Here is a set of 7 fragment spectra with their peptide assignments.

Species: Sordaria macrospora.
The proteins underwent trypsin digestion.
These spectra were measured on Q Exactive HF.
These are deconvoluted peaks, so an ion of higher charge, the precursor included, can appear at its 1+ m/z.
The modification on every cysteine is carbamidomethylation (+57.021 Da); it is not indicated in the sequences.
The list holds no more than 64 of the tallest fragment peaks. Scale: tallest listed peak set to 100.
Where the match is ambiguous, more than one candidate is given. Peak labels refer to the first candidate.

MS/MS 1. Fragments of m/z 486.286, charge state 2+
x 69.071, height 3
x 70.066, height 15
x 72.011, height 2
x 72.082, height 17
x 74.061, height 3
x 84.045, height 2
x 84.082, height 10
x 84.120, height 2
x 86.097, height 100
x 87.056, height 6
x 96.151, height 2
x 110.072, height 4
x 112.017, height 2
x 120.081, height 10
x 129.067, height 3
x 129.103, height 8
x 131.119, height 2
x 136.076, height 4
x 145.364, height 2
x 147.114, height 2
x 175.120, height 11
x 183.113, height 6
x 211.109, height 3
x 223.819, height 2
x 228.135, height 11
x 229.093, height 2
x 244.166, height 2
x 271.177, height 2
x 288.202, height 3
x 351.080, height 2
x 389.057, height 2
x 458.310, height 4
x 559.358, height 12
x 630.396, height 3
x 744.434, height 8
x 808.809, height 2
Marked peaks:
- 175.120: y1 +R
- 288.202: y2 +L
- 458.310: y4 +AV
- 559.358: y5 +T
- 630.396: y6 +A
- 744.434: y7 +N
- 228.135: b2 +IN
- 271.177: y2-NH3
- 211.109: b2-NH3
- 229.093: internal NN
- 72.082: imm(V)
- 74.061: imm(T)
- 86.097: imm(L/I)
- 87.056: imm(N)
Best match: INNATAVLR, probability 0.90; else LNNATAVLR, probability 0.05
The I/L forms fit the peaks equally well.

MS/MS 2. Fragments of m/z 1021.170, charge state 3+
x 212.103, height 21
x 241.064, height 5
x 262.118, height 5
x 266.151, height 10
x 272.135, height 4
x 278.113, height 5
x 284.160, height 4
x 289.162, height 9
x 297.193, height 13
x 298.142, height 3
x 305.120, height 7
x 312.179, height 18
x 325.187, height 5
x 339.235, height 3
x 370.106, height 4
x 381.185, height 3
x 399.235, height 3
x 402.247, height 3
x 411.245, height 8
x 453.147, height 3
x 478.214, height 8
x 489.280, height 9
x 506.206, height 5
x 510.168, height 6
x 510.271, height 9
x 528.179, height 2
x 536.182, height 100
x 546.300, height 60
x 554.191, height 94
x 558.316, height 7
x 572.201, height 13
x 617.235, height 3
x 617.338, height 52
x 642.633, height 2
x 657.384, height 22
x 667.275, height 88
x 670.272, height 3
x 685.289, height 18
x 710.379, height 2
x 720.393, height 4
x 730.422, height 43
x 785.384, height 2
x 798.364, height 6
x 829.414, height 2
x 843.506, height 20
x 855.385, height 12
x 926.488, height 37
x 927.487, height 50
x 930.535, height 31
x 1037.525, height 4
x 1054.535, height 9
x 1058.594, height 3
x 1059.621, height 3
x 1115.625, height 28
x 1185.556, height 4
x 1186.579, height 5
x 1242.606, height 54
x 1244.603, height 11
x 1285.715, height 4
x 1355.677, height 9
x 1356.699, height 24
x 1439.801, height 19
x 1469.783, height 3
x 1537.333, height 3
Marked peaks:
- 289.162: y2 +NR
- 402.247: y3 +I
- 489.280: y4 +S
- 546.300: y5 +G
- 617.338: y6 +A
- 730.422: y7 +L
- 843.506: y8 +L
- 930.535: y9 +S
- 1058.594: y10 +Q
- 1115.625: y11 +G
- 558.316: y11^2+
- 1285.715: y13 +GL
- 1439.801: y15 +PG
- 720.393: y15^2+
- 262.118: b3 +GFG
- 272.135: y2-NH3
- 506.206: b5-NH3
- 212.103: internal PGG
- 266.151: internal SPV-H2O
- 284.160: internal SPV
- 325.187: internal PGGL
- 510.271: internal PGGLGQ
Best match: GFGFNYSTYNSPVSTPGGLGQSLLAGSINR, probability 0.90

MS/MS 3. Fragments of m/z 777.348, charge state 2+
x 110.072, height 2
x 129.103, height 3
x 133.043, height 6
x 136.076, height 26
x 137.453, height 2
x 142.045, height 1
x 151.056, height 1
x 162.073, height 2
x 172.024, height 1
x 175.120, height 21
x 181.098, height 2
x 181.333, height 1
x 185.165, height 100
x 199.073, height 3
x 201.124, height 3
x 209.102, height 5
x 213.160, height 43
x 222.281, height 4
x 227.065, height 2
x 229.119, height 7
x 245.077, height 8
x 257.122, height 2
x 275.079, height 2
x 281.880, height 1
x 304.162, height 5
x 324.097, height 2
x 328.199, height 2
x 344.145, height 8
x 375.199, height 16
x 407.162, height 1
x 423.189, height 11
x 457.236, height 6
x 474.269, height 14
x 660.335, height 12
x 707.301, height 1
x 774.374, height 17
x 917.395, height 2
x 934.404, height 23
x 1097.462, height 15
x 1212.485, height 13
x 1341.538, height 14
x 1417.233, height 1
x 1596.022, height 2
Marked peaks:
- 175.120: y1 +R
- 304.162: y2 +E
- 375.199: y3 +A
- 474.269: y4 +V
- 660.335: y6 +GE
- 774.374: y7 +N
- 934.404: y8 +C
- 1097.462: y9 +Y
- 1212.485: y10 +D
- 1341.538: y11 +E
- 213.160: b2 +IV
- 457.236: b4 +ED
- 185.165: a2
- 201.124: internal VE-CO
- 227.065: internal ED-H2O
- 229.119: internal VE
- 245.077: internal ED
- 275.079: internal CN
- 344.145: internal VED
- 133.043: imm(C(cam))
- 136.076: imm(Y)
Best match: IVEDYCNGEVAER, probability 0.99

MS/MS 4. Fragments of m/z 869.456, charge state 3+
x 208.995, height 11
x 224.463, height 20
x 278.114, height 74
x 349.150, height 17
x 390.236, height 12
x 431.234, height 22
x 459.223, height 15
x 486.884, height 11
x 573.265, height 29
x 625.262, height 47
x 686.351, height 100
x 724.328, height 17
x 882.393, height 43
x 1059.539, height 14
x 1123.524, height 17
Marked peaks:
- 625.262: y5
- 724.328: y6 +V
- 882.393: y8 +SA
- 1123.524: y11 +GAL
- 459.223: b4
- 573.265: b5 +N
- 686.351: b6 +I
- 1059.539: y11-CH4SO
- 278.114: internal YN
- 349.150: internal AYN
Best match: [Gln->pyro-Glu]-QLAYNILNSVISAIGALSAVSM[Oxidation]TDR, probability 0.90

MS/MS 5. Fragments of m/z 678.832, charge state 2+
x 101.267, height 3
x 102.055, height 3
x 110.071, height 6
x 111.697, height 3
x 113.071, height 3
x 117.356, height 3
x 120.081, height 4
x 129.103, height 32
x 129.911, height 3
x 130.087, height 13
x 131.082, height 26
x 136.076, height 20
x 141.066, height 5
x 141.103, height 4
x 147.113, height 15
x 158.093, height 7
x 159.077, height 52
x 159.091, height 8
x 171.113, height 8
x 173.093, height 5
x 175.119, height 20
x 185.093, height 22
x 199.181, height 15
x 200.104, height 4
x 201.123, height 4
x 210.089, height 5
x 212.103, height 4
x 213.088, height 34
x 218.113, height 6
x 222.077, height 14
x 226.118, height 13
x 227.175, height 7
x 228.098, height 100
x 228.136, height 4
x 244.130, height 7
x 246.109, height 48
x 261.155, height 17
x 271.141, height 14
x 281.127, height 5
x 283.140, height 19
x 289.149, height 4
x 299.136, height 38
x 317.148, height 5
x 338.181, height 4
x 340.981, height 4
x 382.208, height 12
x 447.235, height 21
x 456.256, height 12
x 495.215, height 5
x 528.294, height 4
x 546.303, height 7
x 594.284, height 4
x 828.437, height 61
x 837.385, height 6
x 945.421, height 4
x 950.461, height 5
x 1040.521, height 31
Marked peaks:
- 147.113: y1 +K
- 261.155: y2 +N
- 447.235: y3 +W
- 546.303: y4 +V
- 828.437: y7 +PNA
- 1040.521: y9 +PD
- 159.077: b2 +TG
- 246.109: b3 +S
- 317.148: b4 +A
- 129.103: y1-H2O
- 130.087: y1-NH3
- 244.130: y2-NH3
- 528.294: y4-H2O
- 141.066: b2-H2O
- 228.098: b3-H2O
- 299.136: b4-H2O
- 131.082: a2
- 218.113: a3
- 289.149: a4
- 171.113: internal AV
- 185.093: internal PD-CO
- 212.103: internal PN
- 213.088: internal PD
- 283.140: internal PNA
- 382.208: internal PNAV
- 594.284: internal PDPNAV
- 159.091: imm(W)
Best match: TGSAPDPNAVWNK, probability 0.99

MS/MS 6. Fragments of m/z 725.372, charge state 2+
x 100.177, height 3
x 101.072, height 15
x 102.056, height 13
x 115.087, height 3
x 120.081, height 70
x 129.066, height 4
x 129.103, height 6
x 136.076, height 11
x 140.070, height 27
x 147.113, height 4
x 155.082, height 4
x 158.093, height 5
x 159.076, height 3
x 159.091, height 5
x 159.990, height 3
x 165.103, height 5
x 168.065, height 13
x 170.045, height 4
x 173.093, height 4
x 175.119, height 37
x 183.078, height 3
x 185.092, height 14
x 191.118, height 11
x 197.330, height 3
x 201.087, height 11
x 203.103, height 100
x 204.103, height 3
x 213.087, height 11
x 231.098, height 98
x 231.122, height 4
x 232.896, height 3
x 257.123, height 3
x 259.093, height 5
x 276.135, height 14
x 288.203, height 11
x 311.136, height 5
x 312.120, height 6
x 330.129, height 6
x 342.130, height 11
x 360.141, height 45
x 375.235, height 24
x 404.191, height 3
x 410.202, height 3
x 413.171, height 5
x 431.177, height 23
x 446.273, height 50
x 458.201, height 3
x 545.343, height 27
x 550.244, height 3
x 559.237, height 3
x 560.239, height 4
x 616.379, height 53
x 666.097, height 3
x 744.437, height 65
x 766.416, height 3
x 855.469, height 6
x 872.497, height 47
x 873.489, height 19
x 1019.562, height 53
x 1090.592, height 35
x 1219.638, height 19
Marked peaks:
- 175.119: y1 +R
- 288.203: y2 +L
- 375.235: y3 +S
- 446.273: y4 +A
- 545.343: y5 +V
- 616.379: y6 +A
- 744.437: y7 +Q
- 872.497: y8 +Q
- 1019.562: y9 +F
- 1090.592: y10 +A
- 1219.638: y11 +E
- 231.098: b2 +TE
- 360.141: b3 +E
- 431.177: b4 +A
- 158.093: y1-NH3
- 855.469: y8-NH3
- 213.087: b2-H2O
- 342.130: b3-H2O
- 413.171: b4-H2O
- 560.239: b5-H2O
- 203.103: a2
- 159.076: internal AS
- 173.093: internal EA-CO
- 183.078: internal EA-H2O
- 201.087: internal EA
- 257.123: internal QQ
- 259.093: internal EE
- 276.135: internal FQ
- 312.120: internal EEA-H2O
- 330.129: internal EEA
- 404.191: internal FQQ
- 101.072: imm(Q)
- 102.056: imm(E)
- 120.081: imm(F)
Best match: TEEAFQQAVASLR, probability 0.99

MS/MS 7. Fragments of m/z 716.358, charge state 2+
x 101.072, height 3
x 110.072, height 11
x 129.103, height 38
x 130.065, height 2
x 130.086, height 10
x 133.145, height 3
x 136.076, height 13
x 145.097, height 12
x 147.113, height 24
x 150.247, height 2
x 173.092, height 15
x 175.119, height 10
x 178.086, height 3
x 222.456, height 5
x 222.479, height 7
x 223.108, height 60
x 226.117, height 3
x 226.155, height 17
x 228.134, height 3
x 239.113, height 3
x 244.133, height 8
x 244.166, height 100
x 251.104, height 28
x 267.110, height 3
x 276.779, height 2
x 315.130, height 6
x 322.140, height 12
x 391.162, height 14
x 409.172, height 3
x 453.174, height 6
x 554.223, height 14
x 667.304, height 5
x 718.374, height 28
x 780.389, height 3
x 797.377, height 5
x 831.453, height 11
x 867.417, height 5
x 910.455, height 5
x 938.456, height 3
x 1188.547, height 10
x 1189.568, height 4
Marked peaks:
- 147.113: y1 +K
- 244.166: y2 +P
- 797.377: y7
- 910.455: y8 +I
- 251.104: b2 +SY
- 322.140: b3 +A
- 409.172: b4 +S
- 1188.547: b11
- 129.103: y1-H2O
- 130.086: y1-NH3
- 226.155: y2-H2O
- 391.162: b4-H2O
- 718.374: b7-H2O
- 223.108: a2
- 239.113: internal TH
- 267.110: internal HE
- 453.174: internal HEAD
- 110.072: imm(H)
- 136.076: imm(Y)
Best match: SYASIITHEADPK, probability 0.99